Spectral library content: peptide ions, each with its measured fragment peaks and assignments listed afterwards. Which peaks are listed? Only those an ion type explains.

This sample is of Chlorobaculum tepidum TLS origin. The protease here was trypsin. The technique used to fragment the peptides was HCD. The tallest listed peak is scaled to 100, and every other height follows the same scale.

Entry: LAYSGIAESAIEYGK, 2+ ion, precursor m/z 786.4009
185.128 [48] [b2] 204.134 [42] [y2] 223.107 [16] [internal-YS-CO] 240.134 [13] [internal-SGI-H2O]
251.102 [20] [internal-YS] 258.145 [18] [internal-SGI] 270.108 [9] [internal-AES-H2O] 288.119 [13] [internal-AES]
290.114 [31] [internal-YSG-H2O] 308.125 [11] [internal-YSG] 314.171 [11] [internal-IAE] 322.140 [10] [internal-AYS]
329.181 [16] [internal-SGIA] 359.157 [11] [internal-AESA] 367.198 [61] [y3] 401.204 [12] [internal-IAES]
464.251 [15] [a5] 478.231 [20] [y4-H2O] 492.246 [10] [b5] 496.240 [41] [y4]
609.325 [22] [y5] 680.360 [18] [y6] 767.392 [36] [y7] 896.434 [31] [y8]
967.473 [100] [y9] 1137.576 [52] [y11] 1224.612 [43] [y12] 1387.664 [18] [y13]
Confidence in the match: high

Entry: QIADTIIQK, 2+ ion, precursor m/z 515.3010
214.155 [100] [a2] 224.139 [17] [b2-H2O] 225.123 [12] [b2-NH3] 242.150 [33] [b2]
257.161 [32] [y2-H2O] 258.145 [69] [y2-NH3] 270.108 [14] [internal-ADT-H2O] 275.171 [57] [y2]
288.119 [26] [internal-ADT] 296.161 [12] [b3-NH3] 388.255 [59] [y3] 401.203 [29] [internal-IADT]
410.204 [19] [b4-H2O] 501.340 [16] [y4] 506.296 [60] [p-H2O^2] 511.250 [28] [b5-H2O]
512.234 [15] [b5-NH3] 602.387 [45] [y5] 624.336 [40] [b6-H2O] 717.414 [41] [y6]
737.420 [20] [b7-H2O] 771.424 [9] [y7-NH3] 788.450 [94] [y7]
Confidence in the match: high

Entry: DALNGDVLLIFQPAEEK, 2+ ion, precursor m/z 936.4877
185.165 [7] [internal-VL-CO] 187.071 [17] [b2] 213.160 [7] [internal-VL] 228.134 [12] [internal-LN]
258.145 [10] [y2-H2O] 261.158 [8] [internal-IF] 276.134 [8] [internal-FQ] 276.157 [8] [y2]
287.098 [13] [internal-NGD] 298.140 [19] [internal-PAE] 300.155 [14] [b3] 387.188 [10] [y3-H2O]
405.197 [9] [y3] 427.182 [19] [internal-PAEE] 476.237 [9] [y4] 569.221 [12] [b6-NH3]
573.288 [100] [y5] 684.322 [24] [y6-NH3] 701.349 [9] [y6] 848.415 [24] [y7]
961.501 [8] [y8] 1074.585 [18] [y9] 1187.667 [19] [y10]
Confidence in the match: high